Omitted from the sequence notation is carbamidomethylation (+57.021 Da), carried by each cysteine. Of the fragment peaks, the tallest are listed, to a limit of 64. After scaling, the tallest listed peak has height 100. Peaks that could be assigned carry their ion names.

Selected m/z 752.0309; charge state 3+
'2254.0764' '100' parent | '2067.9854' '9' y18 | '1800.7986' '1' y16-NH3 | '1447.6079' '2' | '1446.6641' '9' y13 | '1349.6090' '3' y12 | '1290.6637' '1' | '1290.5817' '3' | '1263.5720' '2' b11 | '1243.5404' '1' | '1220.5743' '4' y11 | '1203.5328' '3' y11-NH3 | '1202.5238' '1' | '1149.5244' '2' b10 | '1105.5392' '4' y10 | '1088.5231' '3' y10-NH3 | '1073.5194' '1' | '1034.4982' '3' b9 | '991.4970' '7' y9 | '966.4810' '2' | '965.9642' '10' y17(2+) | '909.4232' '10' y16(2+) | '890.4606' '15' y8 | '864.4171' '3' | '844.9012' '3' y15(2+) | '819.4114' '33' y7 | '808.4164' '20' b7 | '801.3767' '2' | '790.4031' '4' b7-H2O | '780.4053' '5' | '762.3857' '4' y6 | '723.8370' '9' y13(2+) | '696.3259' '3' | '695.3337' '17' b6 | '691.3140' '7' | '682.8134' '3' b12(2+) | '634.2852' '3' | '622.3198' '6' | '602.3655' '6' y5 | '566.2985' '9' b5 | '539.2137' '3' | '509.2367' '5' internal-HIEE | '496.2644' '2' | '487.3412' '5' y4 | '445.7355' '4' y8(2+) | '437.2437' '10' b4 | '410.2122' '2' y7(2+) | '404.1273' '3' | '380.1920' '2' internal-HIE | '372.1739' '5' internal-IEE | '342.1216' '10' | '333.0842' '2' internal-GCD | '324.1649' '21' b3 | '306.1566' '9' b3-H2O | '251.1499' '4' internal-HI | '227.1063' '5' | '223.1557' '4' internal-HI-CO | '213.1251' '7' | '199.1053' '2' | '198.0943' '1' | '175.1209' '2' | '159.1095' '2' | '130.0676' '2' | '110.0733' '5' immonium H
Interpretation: SVHIEEIPEDNTAGCDAIRK
Confidence: 99%
Mods: only the fixed ones
Elemental formula: C93H152N28O35S
Calculated monoisotopic mass: 2253.0696 Da
Precursor error: +0.6 ppm
Matched intensity: 82%
Cleavages seen: 15 of 19
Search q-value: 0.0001
Neutral mass: 2253.071 Da
Residues the ladder does not order: S1-V2, A17-K20

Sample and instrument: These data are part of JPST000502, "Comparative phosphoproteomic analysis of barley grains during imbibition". Sample conditions: organism: Hordeum vulgare; strain: Golden Promise; material: embryo; extract: phosphopeptide enrichment (HAMMOC, titania). Peptides were produced with trypsin as the protease. Instrument of acquisition: TripleTOF 5600.